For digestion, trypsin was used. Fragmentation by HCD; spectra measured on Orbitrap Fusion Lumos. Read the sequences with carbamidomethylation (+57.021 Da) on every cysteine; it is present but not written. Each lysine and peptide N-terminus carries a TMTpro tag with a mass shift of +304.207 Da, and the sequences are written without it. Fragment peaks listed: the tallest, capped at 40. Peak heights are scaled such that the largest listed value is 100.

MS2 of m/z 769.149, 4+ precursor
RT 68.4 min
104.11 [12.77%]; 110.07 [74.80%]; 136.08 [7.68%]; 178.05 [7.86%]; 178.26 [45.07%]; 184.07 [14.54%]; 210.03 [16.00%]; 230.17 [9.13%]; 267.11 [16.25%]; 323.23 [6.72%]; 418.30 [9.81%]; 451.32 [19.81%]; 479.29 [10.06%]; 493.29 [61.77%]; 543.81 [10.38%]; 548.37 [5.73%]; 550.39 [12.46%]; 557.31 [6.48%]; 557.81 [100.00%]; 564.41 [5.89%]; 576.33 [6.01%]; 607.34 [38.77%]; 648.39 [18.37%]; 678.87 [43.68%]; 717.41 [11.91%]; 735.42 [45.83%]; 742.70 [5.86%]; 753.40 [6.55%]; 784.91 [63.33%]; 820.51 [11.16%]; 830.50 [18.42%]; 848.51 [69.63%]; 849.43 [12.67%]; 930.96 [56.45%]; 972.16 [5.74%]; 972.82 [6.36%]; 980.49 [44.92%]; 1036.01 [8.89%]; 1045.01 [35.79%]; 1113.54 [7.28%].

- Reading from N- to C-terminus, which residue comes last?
  K = lysine.

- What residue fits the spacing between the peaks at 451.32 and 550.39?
  With a residue mass of 99.07, valine (V) matches the gap of 99.07.

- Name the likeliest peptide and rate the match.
  LTESLHEVYEPDWYGREDVK
Est. probability: 99%

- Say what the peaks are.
  immonium H = 110.07 | immonium Y = 136.08 | int HE = 267.11 | b1 = 418.30 | y1 = 451.32 | b6^2+ = 493.29 | y2 = 550.39 | b7^2+ = 557.81 | b8^2+ = 607.34 | b3 = 648.39 | y8^2+ = 678.87 | b4-H2O = 717.41 | b4 = 735.42 | y15^3+ = 742.70 | b10^2+ = 753.40 | y10^2+ = 784.91 | a5 = 820.51 | b5-H2O = 830.50 | b5 = 848.51 | y11^2+ = 849.43 | y12^2+ = 930.96 | y13^2+ = 980.49 | y14-H2O^2+ = 1036.01 | y14^2+ = 1045.01 | y15^2+ = 1113.54